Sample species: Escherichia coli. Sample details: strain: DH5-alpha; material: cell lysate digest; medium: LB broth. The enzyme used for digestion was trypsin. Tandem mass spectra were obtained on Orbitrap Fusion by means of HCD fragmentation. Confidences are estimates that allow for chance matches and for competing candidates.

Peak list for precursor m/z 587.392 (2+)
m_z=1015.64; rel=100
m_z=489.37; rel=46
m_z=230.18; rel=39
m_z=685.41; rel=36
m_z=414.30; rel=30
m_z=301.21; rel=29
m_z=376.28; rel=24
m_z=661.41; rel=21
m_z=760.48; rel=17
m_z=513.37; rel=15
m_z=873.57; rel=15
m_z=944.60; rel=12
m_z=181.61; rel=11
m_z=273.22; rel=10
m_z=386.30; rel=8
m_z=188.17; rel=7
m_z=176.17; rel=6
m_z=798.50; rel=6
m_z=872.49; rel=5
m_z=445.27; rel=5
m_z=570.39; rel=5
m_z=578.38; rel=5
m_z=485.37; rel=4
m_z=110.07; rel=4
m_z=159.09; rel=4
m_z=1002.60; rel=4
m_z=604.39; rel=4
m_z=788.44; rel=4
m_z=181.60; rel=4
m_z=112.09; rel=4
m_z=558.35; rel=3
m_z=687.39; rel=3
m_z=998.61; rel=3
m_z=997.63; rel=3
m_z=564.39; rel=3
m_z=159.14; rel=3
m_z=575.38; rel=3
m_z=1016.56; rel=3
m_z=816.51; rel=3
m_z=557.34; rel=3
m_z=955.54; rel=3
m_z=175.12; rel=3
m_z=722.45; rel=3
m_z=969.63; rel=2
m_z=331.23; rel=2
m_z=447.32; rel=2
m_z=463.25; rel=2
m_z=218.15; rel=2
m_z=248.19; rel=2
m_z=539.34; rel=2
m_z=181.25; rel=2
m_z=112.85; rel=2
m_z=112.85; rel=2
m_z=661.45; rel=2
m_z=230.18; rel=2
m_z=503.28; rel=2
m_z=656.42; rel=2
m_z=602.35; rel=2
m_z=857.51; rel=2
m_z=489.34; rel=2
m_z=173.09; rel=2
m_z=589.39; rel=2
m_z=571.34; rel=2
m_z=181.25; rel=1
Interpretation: [TMT6plex]-ALVGDIK[TMT6plex] (confidence 0.99)
Mods: a TMT 6/10/11-plex tag on the N-terminus and a TMT 6/10/11-plex tag on K7; Matched intensity: 49%; Bond coverage: 6 of 6; Species: Escherichia coli; Measured neutral mass: 1172.769 Da; Peptide ends: one end was not made by the enzyme; Residues the ladder does not order: none
Fragment annotation: 273.22 a1; 301.21 b1; 376.28 y1; 386.30 a2; 414.30 b2; 485.37 a3; 489.37 y2; 513.37 b3; 570.39 b4; 578.38 parent-H2O++; 604.39 y3; 661.41 y4; 685.41 b5; 760.48 y5; 798.50 b6; 873.57 y6